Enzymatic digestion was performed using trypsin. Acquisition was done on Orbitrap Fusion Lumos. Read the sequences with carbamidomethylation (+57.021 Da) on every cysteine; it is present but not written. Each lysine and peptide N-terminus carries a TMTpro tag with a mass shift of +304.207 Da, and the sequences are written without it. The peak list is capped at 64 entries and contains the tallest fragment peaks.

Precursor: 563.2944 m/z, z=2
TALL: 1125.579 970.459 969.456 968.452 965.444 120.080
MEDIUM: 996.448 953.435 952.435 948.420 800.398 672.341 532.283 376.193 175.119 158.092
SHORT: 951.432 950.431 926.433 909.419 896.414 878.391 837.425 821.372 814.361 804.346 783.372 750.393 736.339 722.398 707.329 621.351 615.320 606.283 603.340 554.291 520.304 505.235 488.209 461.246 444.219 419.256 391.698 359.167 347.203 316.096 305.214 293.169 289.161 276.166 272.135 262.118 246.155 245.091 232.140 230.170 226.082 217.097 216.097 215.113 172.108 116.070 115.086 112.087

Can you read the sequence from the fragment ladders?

Given a precursor m/z of 563.2944 and a charge of 2+, the neutral mass equals 1124.574 Da.

From a start of water plus a proton (19.018), the y ions read from the C-terminal end:
y1 175.119: +156.101 = R
y2 232.140: +57.021 = G
y3 289.161: +57.021 = G
y4 376.193: +87.032 = S
y5 505.235: +129.042 = E
y6 606.283: +101.048 = T
y7 707.329: +101.046 = T
Gap from the last y ion to MH+: 418.25 = N with the terminal +304.21

The b ladder begins at 1.007 (a proton) and is read from the N-terminus:
b1 419.256: +418.249 = N with the terminal +304.21
b2 520.304: +101.048 = T
b3 621.351: +101.047 = T
b4 750.393: +129.042 = E
b5 837.425: +87.032 = S
Whole peptide (MH+, less water) minus the last b ion: 270.15 = possibly N + R

Matched to NTTESGGR, 1124.575 Da calc.

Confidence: 0.99
Explained peaks: {"112.087": "imm R-NH3", "158.092": "y1-NH3", "175.119": "y1", "215.113": "y2-NH3", "232.140": "y2", "272.135": "y3-NH3", "289.161": "y3", "305.214": "tag ion", "359.167": "y4-NH3", "376.193": "y4", "419.256": "b1", "488.209": "y5-NH3", "505.235": "y5", "520.304": "b2", "554.291": "precursor-H2O++", "603.340": "b3-H2O", "606.283": "y6", "621.351": "b3", "707.329": "y7", "722.398": "a4", "750.393": "b4", "837.425": "b5", "1125.579": "precursor"}